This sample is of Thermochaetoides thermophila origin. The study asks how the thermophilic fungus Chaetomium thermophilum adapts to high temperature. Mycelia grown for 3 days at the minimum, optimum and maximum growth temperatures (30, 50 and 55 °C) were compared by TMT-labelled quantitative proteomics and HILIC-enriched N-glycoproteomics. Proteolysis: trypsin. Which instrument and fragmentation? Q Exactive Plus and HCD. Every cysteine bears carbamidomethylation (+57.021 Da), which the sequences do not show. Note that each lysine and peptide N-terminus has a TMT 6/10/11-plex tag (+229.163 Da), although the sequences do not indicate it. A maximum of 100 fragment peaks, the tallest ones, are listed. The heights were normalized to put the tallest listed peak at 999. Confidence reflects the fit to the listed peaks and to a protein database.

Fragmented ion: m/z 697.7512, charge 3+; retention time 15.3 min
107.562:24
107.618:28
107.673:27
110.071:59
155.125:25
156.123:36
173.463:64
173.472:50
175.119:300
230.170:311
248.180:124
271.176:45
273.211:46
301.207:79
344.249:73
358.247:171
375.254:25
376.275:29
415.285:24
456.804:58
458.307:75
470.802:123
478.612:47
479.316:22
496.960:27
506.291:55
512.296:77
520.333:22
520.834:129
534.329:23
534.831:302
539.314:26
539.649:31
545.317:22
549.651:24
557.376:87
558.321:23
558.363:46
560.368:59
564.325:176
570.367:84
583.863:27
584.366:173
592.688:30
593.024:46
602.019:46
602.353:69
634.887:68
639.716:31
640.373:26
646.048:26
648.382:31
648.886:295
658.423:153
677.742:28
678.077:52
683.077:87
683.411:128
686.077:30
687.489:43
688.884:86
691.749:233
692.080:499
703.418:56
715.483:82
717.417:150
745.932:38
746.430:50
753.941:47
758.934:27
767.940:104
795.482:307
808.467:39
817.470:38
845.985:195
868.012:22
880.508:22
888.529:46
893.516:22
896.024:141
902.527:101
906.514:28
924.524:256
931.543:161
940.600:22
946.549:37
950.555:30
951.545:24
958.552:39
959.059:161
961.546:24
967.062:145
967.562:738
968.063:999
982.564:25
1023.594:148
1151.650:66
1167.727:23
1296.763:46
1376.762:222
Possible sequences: {"AGKPQQVEHTVGILR": 0.99}
Modifications: only the fixed ones; Precursor error: -2.3 ppm; Intensity explained: 53%; Bonds covered: 12 of 14; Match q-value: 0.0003; Protein: ATP citrate synthase (CTHT_0015970, G0S248); Position in protein: 108-122; Species: Chaetomium thermophilum; Residues whose order the peaks leave open: G2-K3, P4-Q5
Matched peaks: 692.080 = p-NH3^3+, 230.170 = cleaved tag, 795.482 = y7, 534.831 = b6^2+, 175.119 = y1, 648.886 = b8^2+, 924.524 = y8, 691.749 = p-H2O^3+, 1376.762 = y12, 845.985 = b12^2+, 584.366 = b7^2+, 358.247 = b3^2+, 658.423 = y6, 717.417 = b9^2+, 1023.594 = y9, 896.024 = y14^2+, 470.802 = b5^2+, 767.940 = b10^2+, 902.527 = b13^2+, 557.376 = y5, 688.884 = y12^2+, 715.483 = b3, 301.207 = b1, 512.296 = y9^2+, 458.307 = y4, 1151.650 = y10, 110.071 = H immonium, 273.211 = a1, 1296.763 = b8, 271.176 = y2-NH3, 687.489 = a3, 808.467 = b11-H2O^2+, 817.470 = b11^2+, 950.555 = b14-NH3^2+, 906.514 = y8-H2O, 758.934 = b10-H2O^2+, 640.373 = b8-NH3^2+, 415.285 = int(GK), 1167.727 = b7, 893.516 = b13-H2O^2+, 940.600 = b5